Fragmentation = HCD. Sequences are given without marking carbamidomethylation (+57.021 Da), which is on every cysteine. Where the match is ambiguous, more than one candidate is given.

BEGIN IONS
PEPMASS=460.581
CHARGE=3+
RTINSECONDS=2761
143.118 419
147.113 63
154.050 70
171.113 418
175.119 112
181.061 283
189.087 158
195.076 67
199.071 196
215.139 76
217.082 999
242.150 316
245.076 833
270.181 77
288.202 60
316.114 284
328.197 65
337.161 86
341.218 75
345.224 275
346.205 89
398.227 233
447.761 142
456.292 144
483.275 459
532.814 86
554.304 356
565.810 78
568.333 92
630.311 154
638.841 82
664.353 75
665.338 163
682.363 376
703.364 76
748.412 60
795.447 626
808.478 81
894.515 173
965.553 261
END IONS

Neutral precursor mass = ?
1378.721 Da = 3 × (m/z − 1.00728).

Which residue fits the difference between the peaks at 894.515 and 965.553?
Observed 71.038, residue mass 71.037, matched to alanine (A).

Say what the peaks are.
internal-AV-CO at 143.118, y1 at 147.113, internal-AV at 171.113, a2 at 217.082, internal-LQ at 242.150, b2 at 245.076, internal-VAV at 270.181, b3 at 316.114, y3-H2O at 328.197, internal-QAH at 337.161, internal-VLQ at 341.218, y3 at 346.205, y7^2 at 398.227, y8^2 at 447.761, y10^2 at 532.814, y5 at 554.304, y11^2 at 568.333, y6-NH3 at 665.338, y6 at 682.363, y7 at 795.447, y8 at 894.515, y9 at 965.553

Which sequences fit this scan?
- DEAVAVLQAHQAK	confident, 99%

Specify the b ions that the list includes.
b2 and b3.

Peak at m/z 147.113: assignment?
The peak at m/z 147.113 is assigned to y1, which represents the last residue (K), charge 1+.

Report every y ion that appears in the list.
y1, y3, y5, y6, y7, y8, y9, y10 and y11.